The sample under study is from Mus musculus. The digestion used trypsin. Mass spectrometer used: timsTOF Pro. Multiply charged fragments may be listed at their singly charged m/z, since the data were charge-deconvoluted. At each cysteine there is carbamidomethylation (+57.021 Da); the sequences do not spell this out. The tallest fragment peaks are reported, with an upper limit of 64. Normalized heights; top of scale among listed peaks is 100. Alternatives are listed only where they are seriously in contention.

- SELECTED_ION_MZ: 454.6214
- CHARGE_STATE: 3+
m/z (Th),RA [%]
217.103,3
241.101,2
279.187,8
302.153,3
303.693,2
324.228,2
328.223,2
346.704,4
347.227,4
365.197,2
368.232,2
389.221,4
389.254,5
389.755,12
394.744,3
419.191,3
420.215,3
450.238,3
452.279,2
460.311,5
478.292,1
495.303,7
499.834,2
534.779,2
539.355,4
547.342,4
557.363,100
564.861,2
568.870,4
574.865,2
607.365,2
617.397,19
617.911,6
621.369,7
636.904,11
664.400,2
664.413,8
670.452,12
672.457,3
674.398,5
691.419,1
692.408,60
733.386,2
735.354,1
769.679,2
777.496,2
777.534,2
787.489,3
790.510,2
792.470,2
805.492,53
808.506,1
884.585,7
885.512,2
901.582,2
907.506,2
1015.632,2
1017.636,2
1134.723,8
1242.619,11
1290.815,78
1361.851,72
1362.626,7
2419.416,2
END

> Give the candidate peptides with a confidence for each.
AGVHIK(+86.04)LPLLSK
Assignment confidence: 90%
Lower-ranked matches: none

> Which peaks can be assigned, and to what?
| m/z | ion |
|---|---|
| 347.23 | y3 |
| 460.31 | y4 |
| 557.36 | y5 |
| 279.19 | y5++ |
| 670.45 | y6 |
| 884.59 | y7 |
| 1134.72 | y9 |
| 617.40 | y10++ |
| 1290.82 | y11 |
| 365.20 | b4 |
| 692.41 | b6 |
| 346.70 | b6++ |
| 805.49 | b7 |
| 1015.63 | b9 |
| 564.86 | b10++ |
| 539.36 | y5-H2O |
| 636.90 | y11-H2O++ |
| 674.40 | b6-H2O |
| 787.49 | b7-H2O |
| 394.74 | b7-NH3++ |
| 885.51 | b8-NH3 |
| 664.41 | a6 |
| 777.50 | a7 |
| 1361.85 | precursor |
| 324.23 | internal LPL |
| 328.22 | internal IK(+86.04) |

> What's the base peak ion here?
m/z 557.363 is y5: the last 5 residues (PLLSK), charge 1+.

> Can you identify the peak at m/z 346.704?
The peak at m/z 346.704 is the ion b6++, which here means the first 6 residues (AGVHIK), charge 2+.

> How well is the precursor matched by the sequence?
Referenced to the computed m/z of 454.6220, the error is -1.4 ppm.